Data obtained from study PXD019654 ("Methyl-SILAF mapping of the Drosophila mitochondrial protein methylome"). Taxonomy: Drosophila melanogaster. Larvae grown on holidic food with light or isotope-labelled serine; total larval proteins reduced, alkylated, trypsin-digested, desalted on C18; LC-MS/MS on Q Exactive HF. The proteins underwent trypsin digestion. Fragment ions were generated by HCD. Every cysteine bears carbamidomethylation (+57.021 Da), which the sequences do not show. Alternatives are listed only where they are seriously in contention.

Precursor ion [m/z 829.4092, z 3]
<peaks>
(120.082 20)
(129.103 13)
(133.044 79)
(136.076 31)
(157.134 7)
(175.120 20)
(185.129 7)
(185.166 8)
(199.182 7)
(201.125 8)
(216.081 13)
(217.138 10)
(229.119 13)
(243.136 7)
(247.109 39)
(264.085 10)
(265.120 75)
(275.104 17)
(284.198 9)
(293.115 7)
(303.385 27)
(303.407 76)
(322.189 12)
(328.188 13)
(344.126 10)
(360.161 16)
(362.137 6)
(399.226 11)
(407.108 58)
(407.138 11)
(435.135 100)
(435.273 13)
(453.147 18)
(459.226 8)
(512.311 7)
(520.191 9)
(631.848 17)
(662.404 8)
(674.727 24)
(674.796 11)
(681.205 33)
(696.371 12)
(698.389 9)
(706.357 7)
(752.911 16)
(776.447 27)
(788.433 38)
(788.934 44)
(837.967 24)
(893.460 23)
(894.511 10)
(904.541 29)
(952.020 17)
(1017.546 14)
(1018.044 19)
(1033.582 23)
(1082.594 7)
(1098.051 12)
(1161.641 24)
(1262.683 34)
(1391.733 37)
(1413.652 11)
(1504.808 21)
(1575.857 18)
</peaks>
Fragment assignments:
175.120  y1 +R
322.189  y2 +F
435.273  y3 +I
662.404  y5 +NL
776.447  y6 +N
904.541  y7 +K
1033.582  y8 +E
1161.641  y9 +Q
1262.683  y10 +T
631.848  y10²⁺
1391.733  y11 +E
696.371  y11²⁺
1504.808  y12 +L
752.911  y12²⁺
1575.857  y13 +A
788.433  y13²⁺
837.967  y14²⁺ +V
894.511  y15²⁺ +L
952.020  y16²⁺ +D
1017.546  y17²⁺ +M
293.115  b2 +EY
453.147  b3 +C
275.104  b2-H2O
435.135  b3-H2O
681.205  b5-H2O
265.120  a2
157.134  int. AL-CO
185.129  int. AL
201.125  int. DL-CO
229.119  int. DL
243.136  int. LE
284.198  int. LVA
328.188  int. DLV
360.161  int. MDL
399.226  int. DLVA
407.108  int. CMD
459.226  int. MDLV
520.191  int. CMDL
120.082  Imm-F
133.044  Imm-C(cam)
136.076  Imm-Y
788.934  y13²⁺ 13C
1018.044  y17²⁺ 13C
Possible sequences:
  EYCMDLVALETQEKNNLIFR	very strong
Mods: only the fixed ones
Formula: C108H172N28O35S2
Calculated monoisotopic mass: 2485.1981 Da
Cleavages seen: 17 of 19
Source protein: HL04814p (slf, Q8SZK9)
Location: 81-100
Precursor neutral mass: 2485.206 Da
Order taken from the database: E1-Y2, N16-L17